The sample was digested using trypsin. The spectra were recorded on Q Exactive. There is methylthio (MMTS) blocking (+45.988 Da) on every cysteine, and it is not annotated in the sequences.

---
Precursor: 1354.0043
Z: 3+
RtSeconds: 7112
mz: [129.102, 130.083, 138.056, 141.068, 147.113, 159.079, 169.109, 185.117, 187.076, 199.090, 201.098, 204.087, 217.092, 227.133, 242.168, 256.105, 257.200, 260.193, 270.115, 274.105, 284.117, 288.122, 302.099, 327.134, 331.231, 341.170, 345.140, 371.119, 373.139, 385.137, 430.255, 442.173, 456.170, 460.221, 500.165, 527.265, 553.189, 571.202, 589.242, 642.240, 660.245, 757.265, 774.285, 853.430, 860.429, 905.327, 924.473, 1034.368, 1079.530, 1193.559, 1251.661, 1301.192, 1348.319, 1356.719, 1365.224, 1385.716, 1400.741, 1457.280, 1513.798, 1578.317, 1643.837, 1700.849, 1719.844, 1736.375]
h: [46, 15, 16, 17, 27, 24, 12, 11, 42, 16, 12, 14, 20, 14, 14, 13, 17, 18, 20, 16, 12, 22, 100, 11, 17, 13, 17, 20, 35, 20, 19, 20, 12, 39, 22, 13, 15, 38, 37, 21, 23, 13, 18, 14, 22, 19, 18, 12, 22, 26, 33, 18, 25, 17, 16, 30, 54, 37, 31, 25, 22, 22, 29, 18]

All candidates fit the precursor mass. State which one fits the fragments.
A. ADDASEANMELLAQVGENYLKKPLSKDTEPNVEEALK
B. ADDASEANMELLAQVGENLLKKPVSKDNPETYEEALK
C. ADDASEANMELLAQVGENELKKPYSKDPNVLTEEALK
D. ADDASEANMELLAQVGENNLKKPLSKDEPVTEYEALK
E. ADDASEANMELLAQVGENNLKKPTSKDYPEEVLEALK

Answer: B
Ion types: b and y; matched: 18 for A, 24 for B, 19 for C, 19 for D and 18 for E.

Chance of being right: 0.99
Annotation: b3 302.099; y25^2 1400.741; y1-H2O 129.102; b6-H2O 571.202; y26^2 1457.280; b4 373.139; y22^2 1251.661; y27^2 1513.798; y15 1719.844; y1 147.113; y10 1193.559; prec-NH3^3 1348.319; y28^2 1578.317; a2 159.079; b7 660.245; y9 1079.530; y29^2 1643.837; y15^2 860.429; b7-H2O 642.240; b9 905.327; y16^2 924.473; y2 260.193; b32^2 1736.375; y23^2 1301.192; b8 774.285; y3 331.231; a4 345.140; y24-NH3^2 1356.719; int. KK 257.200; a3 274.105; y24^2 1365.224; y7 853.430; b8-NH3 757.265; int. DNPE 456.170; b10 1034.368